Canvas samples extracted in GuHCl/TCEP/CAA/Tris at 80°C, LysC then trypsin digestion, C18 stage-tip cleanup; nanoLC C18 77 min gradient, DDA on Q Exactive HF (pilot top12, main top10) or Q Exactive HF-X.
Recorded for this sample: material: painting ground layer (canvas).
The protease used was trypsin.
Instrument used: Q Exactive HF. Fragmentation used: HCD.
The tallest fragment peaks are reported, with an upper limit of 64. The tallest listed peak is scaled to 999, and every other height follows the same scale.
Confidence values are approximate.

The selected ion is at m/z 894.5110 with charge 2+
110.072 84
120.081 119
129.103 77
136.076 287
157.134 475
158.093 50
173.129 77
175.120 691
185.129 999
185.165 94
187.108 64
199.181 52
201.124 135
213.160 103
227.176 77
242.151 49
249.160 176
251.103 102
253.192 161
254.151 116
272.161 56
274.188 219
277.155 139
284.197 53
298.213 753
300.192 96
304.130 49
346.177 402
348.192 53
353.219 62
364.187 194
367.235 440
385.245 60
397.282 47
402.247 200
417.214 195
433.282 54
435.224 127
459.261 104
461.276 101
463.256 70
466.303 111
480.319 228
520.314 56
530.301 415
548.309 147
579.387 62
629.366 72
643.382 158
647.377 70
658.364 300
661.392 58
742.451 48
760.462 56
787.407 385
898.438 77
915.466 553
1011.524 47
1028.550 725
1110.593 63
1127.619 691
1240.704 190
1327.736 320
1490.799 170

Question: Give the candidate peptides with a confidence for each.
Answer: AIIYSIVLQEQQQVR
Confidence: high, 99%
Competing matches: none found

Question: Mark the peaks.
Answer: b2 = 185.129, b3 = 298.213, y8 = 1028.550, y1 = 175.120, y9 = 1127.619, y7 = 915.466, a2 = 157.134, y4 = 530.301, int IYS-H2O = 346.177, y6 = 787.407, y11 = 1327.736, y5 = 658.364, imm(Y) = 136.076, y2 = 274.188, y3 = 402.247, int IYS = 364.187, y10 = 1240.704, int IY-CO = 249.160, y12 = 1490.799, b6-H2O = 643.382, b5 = 548.309, int IY = 277.155, int SI = 201.124, int IV = 213.160, int YS = 251.103, b4 = 461.276, int SIV = 300.192, int IV-CO = 185.165, int SI-CO = 173.129, y7-NH3 = 898.438, int II = 227.176, int YSIV = 463.256, y9-NH3 = 1110.593, b6 = 661.392, a5 = 520.314, b7 = 760.462, a4 = 433.282, int II-CO = 199.181, y1-NH3 = 158.093, int LQ = 242.151, b7-H2O = 742.451, y8-NH3 = 1011.524

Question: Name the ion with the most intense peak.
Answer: Peak at m/z 185.129, assigned b2: the first 2 residues (AI), charge 1+.